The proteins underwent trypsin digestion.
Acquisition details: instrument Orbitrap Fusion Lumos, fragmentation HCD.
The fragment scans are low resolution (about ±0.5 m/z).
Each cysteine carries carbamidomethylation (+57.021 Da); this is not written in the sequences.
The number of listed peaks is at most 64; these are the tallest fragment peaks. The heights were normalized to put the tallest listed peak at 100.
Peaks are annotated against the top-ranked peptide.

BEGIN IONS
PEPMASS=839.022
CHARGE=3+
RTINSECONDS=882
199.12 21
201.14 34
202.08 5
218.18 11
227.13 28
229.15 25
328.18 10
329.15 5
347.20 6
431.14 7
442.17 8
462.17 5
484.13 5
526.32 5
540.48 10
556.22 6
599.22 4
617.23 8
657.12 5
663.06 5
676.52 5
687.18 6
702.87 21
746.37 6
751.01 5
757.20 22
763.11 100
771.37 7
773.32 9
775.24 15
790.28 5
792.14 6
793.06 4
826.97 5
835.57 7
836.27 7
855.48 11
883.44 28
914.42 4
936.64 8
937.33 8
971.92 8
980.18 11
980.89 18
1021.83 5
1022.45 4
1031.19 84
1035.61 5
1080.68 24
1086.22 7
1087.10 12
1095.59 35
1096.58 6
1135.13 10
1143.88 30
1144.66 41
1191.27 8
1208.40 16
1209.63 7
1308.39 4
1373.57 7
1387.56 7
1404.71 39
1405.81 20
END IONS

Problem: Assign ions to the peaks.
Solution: 218.18 = y2 +AK | 347.20 = y3 +E | 462.17 = y4 +D | 1080.68 = y9 | 1404.71 = y12 +PVQ | 702.87 = y12(2+) | 771.37 = y13(2+) +H | 937.33 = y16(2+) +SDE | 980.89 = y17(2+) +S | 1031.19 = y18(2+) +T | 1095.59 = y19(2+) +E | 1143.88 = y20(2+) +P | 763.11 = y20(3+) | 229.15 = b2 +VE | 775.24 = y7-17 | 1387.56 = y12-17 | 826.97 = y14-18(2+) | 1135.13 = y20-18(2+) | 757.20 = y20-18(3+) | 201.14 = a2 | 1405.81 = y12+i

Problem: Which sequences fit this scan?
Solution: VEPETSSDEHPVQCQENSDEAK, probability 99%

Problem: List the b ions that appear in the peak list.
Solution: b2.

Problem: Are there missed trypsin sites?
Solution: No.